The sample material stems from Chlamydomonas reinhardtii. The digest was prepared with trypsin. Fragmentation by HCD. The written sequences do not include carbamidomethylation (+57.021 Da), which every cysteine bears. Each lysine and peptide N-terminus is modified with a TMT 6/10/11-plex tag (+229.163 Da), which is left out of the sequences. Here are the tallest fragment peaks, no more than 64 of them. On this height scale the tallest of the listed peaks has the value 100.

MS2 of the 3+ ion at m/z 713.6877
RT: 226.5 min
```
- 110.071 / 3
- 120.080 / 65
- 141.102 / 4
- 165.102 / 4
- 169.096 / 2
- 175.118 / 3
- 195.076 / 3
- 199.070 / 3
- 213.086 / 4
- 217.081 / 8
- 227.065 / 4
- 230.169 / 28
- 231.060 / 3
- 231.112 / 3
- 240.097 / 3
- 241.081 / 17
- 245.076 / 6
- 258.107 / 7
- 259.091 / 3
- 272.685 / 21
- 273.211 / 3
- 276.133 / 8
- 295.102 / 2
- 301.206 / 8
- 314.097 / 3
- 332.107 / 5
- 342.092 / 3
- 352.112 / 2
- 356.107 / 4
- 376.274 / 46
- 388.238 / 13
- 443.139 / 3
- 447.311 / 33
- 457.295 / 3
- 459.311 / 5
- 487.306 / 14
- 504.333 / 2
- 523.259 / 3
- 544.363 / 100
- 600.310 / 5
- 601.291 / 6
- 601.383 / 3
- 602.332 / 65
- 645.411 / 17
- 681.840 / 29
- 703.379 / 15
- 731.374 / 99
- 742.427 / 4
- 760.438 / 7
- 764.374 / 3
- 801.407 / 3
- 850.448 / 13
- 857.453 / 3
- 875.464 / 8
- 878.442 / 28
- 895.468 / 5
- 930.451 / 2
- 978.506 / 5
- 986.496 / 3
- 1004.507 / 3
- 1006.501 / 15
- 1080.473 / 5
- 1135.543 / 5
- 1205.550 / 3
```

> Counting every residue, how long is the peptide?
The peptide has 15 residues.

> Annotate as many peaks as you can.
| m/z | ion |
|---|---|
| 376.274 | y1 |
| 447.311 | y2 |
| 544.363 | y3 |
| 272.685 | y3++ |
| 645.411 | y4 |
| 760.438 | y5 |
| 875.464 | y6 |
| 1004.507 | y7 |
| 301.206 | b1 |
| 388.238 | b2 |
| 487.306 | b3 |
| 602.332 | b4 |
| 731.374 | b5 |
| 878.442 | b6 |
| 1006.501 | b7 |
| 1135.543 | b8 |
| 742.427 | y5-H2O |
| 857.453 | y6-H2O |
| 986.496 | y7-H2O |
| 273.211 | a1 |
| 459.311 | a3 |
| 703.379 | a5 |
| 850.448 | a6 |
| 978.506 | a7 |
| 141.102 | int PA-CO |
| 169.096 | int PA |
| 199.070 | int DT-H2O |
| 217.081 | int DT |
| 227.065 | int DE-H2O |
| 231.060 | int DD |
| 240.097 | int QE-H2O |
| 241.081 | int EE-H2O |
| 245.076 | int DE |
| 258.107 | int QE |
| 259.091 | int EE |
| 276.133 | int FQ |
| 314.097 | int DDT-H2O |
| 332.107 | int DDT |
| 120.080 | Imm-F |
| 230.169 | whole tag |

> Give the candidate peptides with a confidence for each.
ASVDEFQEEDDTPAK
How sure: confident, 99%

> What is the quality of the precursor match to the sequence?
The m/z should be 713.6880 in theory, so the error is -0.4 ppm.